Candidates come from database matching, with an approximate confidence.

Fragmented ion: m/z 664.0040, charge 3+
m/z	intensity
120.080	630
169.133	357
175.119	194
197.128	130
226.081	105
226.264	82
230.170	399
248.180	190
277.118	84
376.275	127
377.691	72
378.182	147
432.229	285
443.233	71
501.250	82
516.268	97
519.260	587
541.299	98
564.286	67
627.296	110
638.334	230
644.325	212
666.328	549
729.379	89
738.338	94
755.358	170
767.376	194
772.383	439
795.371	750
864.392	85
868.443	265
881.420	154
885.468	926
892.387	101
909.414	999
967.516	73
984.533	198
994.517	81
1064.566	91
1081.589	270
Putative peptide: [TMT6plex]-SDSFENPVLQQH[Carbamidomethyl]FR
P(correct): 75%
Fragment matches:
mz,ion
909.414,b6
885.468,y6
795.371,b5
120.080,Imm-F
519.260,b3
666.328,b4
772.383,y5
230.170,tag ion
169.133,internal PV-CO
432.229,b2
1081.589,y8
868.443,y6-NH3
638.334,a4
644.325,y4
984.533,y7
175.119,y1
767.376,a5
755.358,y5-NH3
881.420,a6
378.182,y5-NH3++
197.128,internal PV
627.296,y4-NH3
892.387,b6-NH3
541.299,y8++
516.268,y3
1064.566,y8-NH3
277.118,internal FE
501.250,b3-H2O
967.516,y7-NH3
443.233,y6++
564.286,internal LQQH[Carbamidomethyl]

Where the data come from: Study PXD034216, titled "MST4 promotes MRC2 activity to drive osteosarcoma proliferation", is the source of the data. Source organism: Homo sapiens. Sample details: strain: SaOS-2; material: osteosarcoma cells; tmt mix: MST4 overexpression and empty vector control, three replicates each. Cleaved with trypsin. The peptide ions were fragmented by HCD; the mass spectrometer was Orbitrap Fusion.